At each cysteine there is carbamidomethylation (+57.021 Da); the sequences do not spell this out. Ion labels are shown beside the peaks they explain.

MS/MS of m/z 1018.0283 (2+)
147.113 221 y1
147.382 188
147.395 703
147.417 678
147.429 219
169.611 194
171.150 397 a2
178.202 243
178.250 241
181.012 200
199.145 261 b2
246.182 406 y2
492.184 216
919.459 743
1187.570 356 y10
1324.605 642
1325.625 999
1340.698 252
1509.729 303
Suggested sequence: VVLGGTAIHNSTSFFEEVK, probability 90%
PTMs: none | Calculated mass: 2034.0422 Da | Mass error: -0.1 ppm | Bond coverage: 4 of 18 | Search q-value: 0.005 | Observed mass: 2034.042 Da | Order taken from the database: L3-H9, N10-E17

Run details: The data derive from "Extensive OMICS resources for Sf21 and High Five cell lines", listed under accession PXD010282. Organisms in this study: Spodoptera frugiperda and Trichoplusia ni. Sample details: strain: High Five; material: cells; extract: tryptic peptides, high pH reversed-phase prefractionated; method: MaxQuant Andromeda peak list, HCD FTMS. Enzymatic digestion was performed using trypsin. The software merged each recognised isotope cluster into one peak at charge 1.